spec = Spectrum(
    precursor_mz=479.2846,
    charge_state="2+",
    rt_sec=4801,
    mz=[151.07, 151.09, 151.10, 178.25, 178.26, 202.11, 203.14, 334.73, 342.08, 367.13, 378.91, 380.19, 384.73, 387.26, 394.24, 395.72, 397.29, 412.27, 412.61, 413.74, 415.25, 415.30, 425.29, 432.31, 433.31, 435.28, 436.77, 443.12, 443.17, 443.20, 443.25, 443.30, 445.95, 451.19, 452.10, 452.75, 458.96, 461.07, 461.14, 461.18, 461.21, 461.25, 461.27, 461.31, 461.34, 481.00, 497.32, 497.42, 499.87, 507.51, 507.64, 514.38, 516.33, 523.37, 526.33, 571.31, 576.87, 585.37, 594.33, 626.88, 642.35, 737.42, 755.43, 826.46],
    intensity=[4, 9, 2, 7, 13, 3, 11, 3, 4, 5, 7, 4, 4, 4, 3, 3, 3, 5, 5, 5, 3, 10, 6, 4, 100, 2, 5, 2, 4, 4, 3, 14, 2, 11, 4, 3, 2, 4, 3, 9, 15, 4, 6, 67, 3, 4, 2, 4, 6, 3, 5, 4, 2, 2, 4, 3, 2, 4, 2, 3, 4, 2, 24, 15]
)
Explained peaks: y2 = 203.14, y4 = 387.26, b4 = 443.25, b5 = 571.31, b6 = 642.35, b7 = 755.43, b8 = 826.46, b7-H2O = 737.42, a4 = 415.25
Possible peptides:
#1 SLLEQAIAL (prob. 0.50)
#2 TVIQEALAL (prob. 0.20)
#3 VVKDEALAI (prob. 0.10)
#4 ISLQEALAI (prob. 0.10)
Neutral mass: 956.555 Da

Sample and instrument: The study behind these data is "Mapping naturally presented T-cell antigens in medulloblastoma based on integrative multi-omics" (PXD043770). The sample originates from Homo sapiens. Sample conditions: material: brain tumor tissue; clinical group: medulloblastoma; extract: HLA class I immunoprecipitation (W6/32). Protease digestion: not performed. Measured on Orbitrap Fusion Lumos (CID).